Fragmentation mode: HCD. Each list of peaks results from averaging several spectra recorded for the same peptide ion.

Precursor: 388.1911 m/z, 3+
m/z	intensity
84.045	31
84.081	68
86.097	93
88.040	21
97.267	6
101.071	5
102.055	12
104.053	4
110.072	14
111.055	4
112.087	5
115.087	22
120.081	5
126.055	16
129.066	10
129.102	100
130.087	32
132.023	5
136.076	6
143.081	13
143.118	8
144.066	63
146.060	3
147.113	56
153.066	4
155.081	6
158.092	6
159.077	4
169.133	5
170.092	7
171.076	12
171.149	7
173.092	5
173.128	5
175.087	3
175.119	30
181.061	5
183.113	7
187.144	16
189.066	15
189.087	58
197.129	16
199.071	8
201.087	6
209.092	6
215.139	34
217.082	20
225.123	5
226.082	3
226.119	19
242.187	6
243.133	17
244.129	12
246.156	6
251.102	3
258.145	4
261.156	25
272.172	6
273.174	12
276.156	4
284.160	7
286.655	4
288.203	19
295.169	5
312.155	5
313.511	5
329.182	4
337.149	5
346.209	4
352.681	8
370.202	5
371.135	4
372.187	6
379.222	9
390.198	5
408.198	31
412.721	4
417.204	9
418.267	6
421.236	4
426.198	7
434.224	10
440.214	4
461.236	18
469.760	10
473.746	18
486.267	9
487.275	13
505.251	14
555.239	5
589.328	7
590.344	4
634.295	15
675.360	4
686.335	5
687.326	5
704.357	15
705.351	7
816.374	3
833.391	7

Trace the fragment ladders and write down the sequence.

The neutral mass calculated from the precursor m/z 388.1911 and charge 3+ is 1161.551 Da.

Stepping through the y ions from the C-terminus, beginning from water plus a proton (19.018):
y1 147.113: +128.095 = K
y2 261.156: +114.043 = N
y3 390.198: +129.042 = E
y4 461.236: +71.038 = A
y5 589.328: +128.092 = K
y6 704.357: +115.029 = D
The gap from the last y ion to the whole peptide (MH+) is 458.20, which corresponds to a gap, left open

Partial sequence: (458.20 Da)DKAENK.

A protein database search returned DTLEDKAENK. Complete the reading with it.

458.20 = DTLE (calculated 458.201)
The peptide's calculated mass is 1161.551 Da.

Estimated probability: 0.99
Fragment ions: 84.045 imm. E-H2O | 84.081 imm. K-NH3 | 86.097 imm. L/I | 88.040 a1 | 102.055 imm. E | 129.102 y1-H2O | 130.087 y1-NH3 | 147.113 y1 | 189.087 a2 | 199.071 b2-H2O | 217.082 b2 | 244.129 y2-NH3 | 261.156 y2 | 286.655 y5-NH3^2+ | 295.169 y5^2+ | 312.155 b3-H2O | 329.182 int. KAE | 352.681 y6^2+ | 372.187 y3-H2O | 390.198 y3 | 408.198 y7-H2O^2+ | 417.204 y7^2+ | 461.236 y4 | 473.746 y8^2+ | 589.328 y5 | 687.326 y6-NH3 | 704.357 y6 | 705.351 y6 isotope | 816.374 y7-NH3